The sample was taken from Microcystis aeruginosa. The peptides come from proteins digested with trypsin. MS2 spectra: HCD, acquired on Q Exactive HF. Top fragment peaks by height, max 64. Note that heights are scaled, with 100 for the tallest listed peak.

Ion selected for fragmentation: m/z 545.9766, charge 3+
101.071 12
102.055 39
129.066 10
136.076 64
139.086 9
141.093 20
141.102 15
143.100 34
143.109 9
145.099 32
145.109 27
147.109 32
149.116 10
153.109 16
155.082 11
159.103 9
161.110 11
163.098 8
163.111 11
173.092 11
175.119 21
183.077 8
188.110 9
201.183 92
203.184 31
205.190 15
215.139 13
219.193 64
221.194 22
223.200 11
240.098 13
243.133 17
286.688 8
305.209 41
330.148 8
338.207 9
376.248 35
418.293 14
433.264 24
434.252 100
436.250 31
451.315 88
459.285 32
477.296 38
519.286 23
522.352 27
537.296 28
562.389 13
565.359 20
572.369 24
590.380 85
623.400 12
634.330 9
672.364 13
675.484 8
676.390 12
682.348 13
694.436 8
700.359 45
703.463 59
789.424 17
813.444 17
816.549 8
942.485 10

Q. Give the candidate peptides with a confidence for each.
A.
#1 [+304.2054]-MTYLEATAK[+304.2054]	99%

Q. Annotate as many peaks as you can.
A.
imm(E) 102.055
imm(Y) 136.076
cleaved tag 305.209
b1 436.250
y1 451.315
b2-H2O 519.286
y2 522.352
b2 537.296
y3 623.400
a3 672.364
b3-H2O 682.348
y4 694.436
b3 700.359
b4 813.444
b5 942.485